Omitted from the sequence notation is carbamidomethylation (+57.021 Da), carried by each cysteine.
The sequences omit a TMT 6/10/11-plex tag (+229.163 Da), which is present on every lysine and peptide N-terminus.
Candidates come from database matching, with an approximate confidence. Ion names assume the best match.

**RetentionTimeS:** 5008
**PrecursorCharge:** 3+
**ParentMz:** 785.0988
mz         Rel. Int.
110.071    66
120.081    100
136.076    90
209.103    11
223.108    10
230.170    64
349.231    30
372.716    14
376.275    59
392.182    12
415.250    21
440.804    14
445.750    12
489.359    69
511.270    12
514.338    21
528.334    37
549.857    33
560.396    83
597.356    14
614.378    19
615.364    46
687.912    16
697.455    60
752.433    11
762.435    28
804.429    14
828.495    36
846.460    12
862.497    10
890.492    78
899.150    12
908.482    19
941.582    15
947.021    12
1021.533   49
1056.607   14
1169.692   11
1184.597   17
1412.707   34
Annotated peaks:
376.275 y1
489.359 y2
560.396 y3
697.455 y4
349.231 y4++
828.495 y5
941.582 y6
1056.607 y7
1169.692 y8
415.250 b2
528.334 b3
615.364 b4
762.435 b5
890.492 b6
1021.533 b7
1184.597 b8
1412.707 b10
597.356 b4-H2O
862.497 a6
209.103 int HA
392.182 int YLD
110.071 imm(H)
120.081 imm(F)
136.076 imm(Y)
230.170 tag ion
Assignment: NAISFQMYLDIMHALK
How sure: 0.99
Mods: only the fixed ones
Error: +0.3 ppm
Share of listed intensity explained: 82%
Bond coverage: 14 of 15
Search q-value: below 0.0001
Protein: Enoyl-CoA delta isomerase 3, peroxisomal (Eci3, Q78JN3)
Residues: 84-99
Taxon: Mus musculus

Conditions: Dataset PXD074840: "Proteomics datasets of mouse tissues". The biological material was derived from Mus musculus. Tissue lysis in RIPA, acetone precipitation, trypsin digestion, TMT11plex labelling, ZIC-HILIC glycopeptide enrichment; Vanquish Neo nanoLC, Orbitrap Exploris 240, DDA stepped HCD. Sample details: strain: C57BL/6N; sex: male and female mixed in TMT set. Proteins were digested with trypsin. Fragmentation was carried out by HCD, with Orbitrap Exploris 240 as the instrument.